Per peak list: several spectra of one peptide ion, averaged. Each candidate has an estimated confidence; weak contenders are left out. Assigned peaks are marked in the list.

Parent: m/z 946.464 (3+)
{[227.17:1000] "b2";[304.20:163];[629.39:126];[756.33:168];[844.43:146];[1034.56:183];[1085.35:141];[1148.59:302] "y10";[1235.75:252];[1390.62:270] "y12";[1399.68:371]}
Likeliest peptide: ILLSSMPGC(+45.99)AVTEVEIDGVLHEYSTK [60%]

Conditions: Taxon: Escherichia coli. Fragmented by HCD. MS2 resolution: low (0.5 m/z tolerance).